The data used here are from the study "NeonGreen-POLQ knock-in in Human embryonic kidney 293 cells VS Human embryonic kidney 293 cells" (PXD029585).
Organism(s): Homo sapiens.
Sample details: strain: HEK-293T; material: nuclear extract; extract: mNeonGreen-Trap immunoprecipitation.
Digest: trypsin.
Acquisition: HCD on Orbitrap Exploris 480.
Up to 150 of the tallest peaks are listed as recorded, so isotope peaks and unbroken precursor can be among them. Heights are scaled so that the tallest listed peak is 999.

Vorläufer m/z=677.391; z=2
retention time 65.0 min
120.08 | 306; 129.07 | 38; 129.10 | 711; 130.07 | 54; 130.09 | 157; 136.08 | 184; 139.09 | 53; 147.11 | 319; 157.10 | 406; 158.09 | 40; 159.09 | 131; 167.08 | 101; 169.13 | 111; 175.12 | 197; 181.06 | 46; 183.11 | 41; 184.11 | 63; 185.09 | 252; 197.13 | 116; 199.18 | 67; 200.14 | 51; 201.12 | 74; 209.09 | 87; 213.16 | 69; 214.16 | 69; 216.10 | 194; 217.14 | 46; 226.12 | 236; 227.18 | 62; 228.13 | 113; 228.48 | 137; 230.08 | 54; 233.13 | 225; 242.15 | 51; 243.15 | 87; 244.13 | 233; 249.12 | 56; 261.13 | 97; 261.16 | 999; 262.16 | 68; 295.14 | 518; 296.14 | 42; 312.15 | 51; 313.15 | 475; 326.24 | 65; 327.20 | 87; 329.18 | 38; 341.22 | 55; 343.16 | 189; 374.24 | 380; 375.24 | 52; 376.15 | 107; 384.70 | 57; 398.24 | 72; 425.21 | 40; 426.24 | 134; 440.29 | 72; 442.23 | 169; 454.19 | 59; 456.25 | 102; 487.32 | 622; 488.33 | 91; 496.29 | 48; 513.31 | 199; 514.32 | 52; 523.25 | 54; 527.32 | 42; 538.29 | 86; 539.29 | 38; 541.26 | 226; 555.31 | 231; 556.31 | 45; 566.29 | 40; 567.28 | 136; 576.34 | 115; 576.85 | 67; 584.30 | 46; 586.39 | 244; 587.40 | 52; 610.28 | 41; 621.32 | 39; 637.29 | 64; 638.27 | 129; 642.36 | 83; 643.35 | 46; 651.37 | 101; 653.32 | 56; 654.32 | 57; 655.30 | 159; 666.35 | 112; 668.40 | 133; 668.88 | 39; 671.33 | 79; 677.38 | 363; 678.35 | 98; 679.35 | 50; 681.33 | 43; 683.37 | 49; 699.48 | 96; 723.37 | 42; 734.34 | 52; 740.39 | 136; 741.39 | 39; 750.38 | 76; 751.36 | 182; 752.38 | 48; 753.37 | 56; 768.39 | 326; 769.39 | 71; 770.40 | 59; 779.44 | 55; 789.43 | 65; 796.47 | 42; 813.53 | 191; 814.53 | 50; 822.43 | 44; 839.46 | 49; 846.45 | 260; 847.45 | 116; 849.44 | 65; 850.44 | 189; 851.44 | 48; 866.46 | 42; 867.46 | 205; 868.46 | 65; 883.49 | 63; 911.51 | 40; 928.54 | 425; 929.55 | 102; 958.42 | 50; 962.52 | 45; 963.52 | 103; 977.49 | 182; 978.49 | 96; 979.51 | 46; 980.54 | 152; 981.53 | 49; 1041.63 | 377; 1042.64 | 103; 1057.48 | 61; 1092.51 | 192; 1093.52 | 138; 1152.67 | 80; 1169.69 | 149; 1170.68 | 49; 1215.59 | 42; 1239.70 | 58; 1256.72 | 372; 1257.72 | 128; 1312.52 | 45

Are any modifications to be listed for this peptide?
Nope.

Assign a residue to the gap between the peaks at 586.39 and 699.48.
Taking the difference yields 113.09, in agreement with leucine or isoleucine (L/I), residue mass 113.08.

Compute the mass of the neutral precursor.
The calculation (m/z − 1.00728) × 2 returns 1352.767 Da.

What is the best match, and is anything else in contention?
PSQLDNLVLINK, 99%

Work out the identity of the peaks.
- 147.11: y1 +K
- 261.16: y2 +N
- 374.24: y3 +I
- 487.32: y4 +L
- 586.39: y5 +V
- 699.48: y6 +L
- 813.53: y7 +N
- 928.54: y8 +D
- 1041.63: y9 +L
- 1169.69: y10 +Q
- 1256.72: y11 +S
- 185.09: b2 +PS
- 313.15: b3 +Q
- 426.24: b4 +L
- 541.26: b5 +D
- 655.30: b6 +N
- 768.39: b7 +L
- 867.46: b8 +V
- 980.54: b9 +L
- 129.10: y1-H2O
- 130.09: y1-NH3
- 243.15: y2-H2O
- 244.13: y2-NH3
- 911.51: y8-NH3
- 1152.67: y10-NH3
- 576.34: y10-H2O++
- 1239.70: y11-NH3
- 167.08: b2-H2O
- 295.14: b3-H2O
- 523.25: b5-H2O
- 637.29: b6-H2O
- 638.27: b6-NH3
- 750.38: b7-H2O
- 751.36: b7-NH3
- 849.44: b8-H2O
- 850.44: b8-NH3
- 963.52: b9-NH3
- 157.10: a2
- 398.24: a4
- 740.39: a7
- 839.46: a8
- 668.88: precursor-NH3++
- 199.18: int LI-CO
- 200.14: int NL-CO
- 213.16: int LV
- 214.16: int QL-CO
- 216.10: int SQ
- 227.18: int LI
- 228.13: int NL
- 230.08: int DN
- 242.15: int QL
- 326.24: int LVL
- 327.20: int NLV
- 329.18: int SQL
- 341.22: int LIN
- 343.16: int LDN
- 440.29: int NLVL
- 442.23: int DNLV
- 456.25: int LDNL
- 262.16: y2 iso1
- 296.14: b3-H2O iso1
- 375.24: y3 iso1
- 488.33: y4 iso1
- 576.85: y10-H2O++ iso1
- 587.40: y5 iso1
- 741.39: a7 iso1
- 769.39: b7 iso1
- 770.40: b7 iso2
- 814.53: y7 iso1
- 851.44: b8-NH3 iso1
- 868.46: b8 iso1
- 929.55: y8 iso1
- 981.53: b9 iso1
- 1042.64: y9 iso1
- 1170.68: y10 iso1
- 1257.72: y11 iso1

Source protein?
Zinc finger protein 362 (ZNF362, Q5T0B9), residues 32 to 43.

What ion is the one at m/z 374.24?
The ion observed at m/z 374.24 is y3. It represents the last 3 residues (INK), charge 1+.

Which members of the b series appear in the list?
b2, b3, b4, b5, b6, b7, b8 and b9.